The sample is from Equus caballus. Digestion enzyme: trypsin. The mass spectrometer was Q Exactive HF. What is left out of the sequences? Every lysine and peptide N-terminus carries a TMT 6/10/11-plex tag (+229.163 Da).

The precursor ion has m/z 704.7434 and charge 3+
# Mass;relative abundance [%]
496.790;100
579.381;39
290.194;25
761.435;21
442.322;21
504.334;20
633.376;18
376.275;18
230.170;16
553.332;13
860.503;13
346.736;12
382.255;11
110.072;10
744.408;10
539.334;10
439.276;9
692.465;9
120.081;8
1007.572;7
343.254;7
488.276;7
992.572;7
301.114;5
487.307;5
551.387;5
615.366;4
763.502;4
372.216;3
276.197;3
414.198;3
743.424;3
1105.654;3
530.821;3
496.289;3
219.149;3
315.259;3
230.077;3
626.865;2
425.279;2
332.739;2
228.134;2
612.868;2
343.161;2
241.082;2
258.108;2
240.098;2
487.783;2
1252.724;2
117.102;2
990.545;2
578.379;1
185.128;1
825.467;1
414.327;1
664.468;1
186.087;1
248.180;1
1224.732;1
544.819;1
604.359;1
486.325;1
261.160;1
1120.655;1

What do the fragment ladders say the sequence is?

Since the precursor at m/z 704.7434 has charge 3+, its neutral mass is 2111.208 Da.

In the y series, reading runs from the C-terminus and begins at water plus a proton (19.018):
y1 376.275: +357.257 = K(+229.16)
y2 504.334: +128.059 = Q
y3 633.376: +129.042 = E
y4 761.435: +128.059 = Q
y5 860.503: +99.068 = V
y6 1007.572: +147.069 = F
y7 1120.655: +113.083 = L/I
Between the last y ion and the whole peptide (MH+): 991.56 = residues left unassigned

From the N-terminus, the b series, with one proton (1.007) as its origin:
b1 343.254: +342.247 = L/I with the terminal +229.16
b2 442.322: +99.068 = V
b3 579.381: +137.059 = H
b4 692.465: +113.084 = L/I
b5 763.502: +71.037 = A
b7 992.572: +229.070 = possibly D + N (order not shown)
b8 1105.654: +113.082 = L/I
b9 1252.724: +147.070 = F

These singly charged ions give only part of the sequence: LVHLA<gap 229.070>LFVQEQK. L stands for leucine or isoleucine, which have the same mass.

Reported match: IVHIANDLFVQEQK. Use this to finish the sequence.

ND accounts for the 229.070 gap (calc. 229.070).
Whole peptide: calculated 2111.214 Da, measured 2111.208.

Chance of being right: 99%
Fragment assignments: y1 376.275 | y2 504.334 | y3 633.376 | y4 761.435 | y5 860.503 | y6 1007.572 | y7 1120.655 | b1 343.254 | b2 442.322 | b3 579.381 | b3 2+ 290.194 | b4 692.465 | b4 2+ 346.736 | b5 763.502 | b5 2+ 382.255 | b6 2+ 439.276 | b7 992.572 | b7 2+ 496.790 | b8 1105.654 | b8 2+ 553.332 | b9 1252.724 | b9 2+ 626.865 | y2-H2O 486.325 | y2-NH3 487.307 | y3-H2O 615.366 | y4-H2O 743.424 | y4-NH3 744.408 | y4-H2O 2+ 372.216 | y6-NH3 990.545 | b7-H2O 2+ 487.783 | b7-NH3 2+ 488.276 | b8-NH3 2+ 544.819 | a1 315.259 | a2 414.327 | a3 551.387 | a4 664.468 | a9 1224.732 | IA internal 185.128 | AN internal 186.087 | VQ internal 228.134 | ND internal 230.077 | QE-H2O internal 240.098 | QE internal 258.108 | LF internal 261.160 | AND internal 301.114 | NDL internal 343.161 | IAND internal 414.198 | immonium H 110.072 | immonium F 120.081 | whole tag 230.170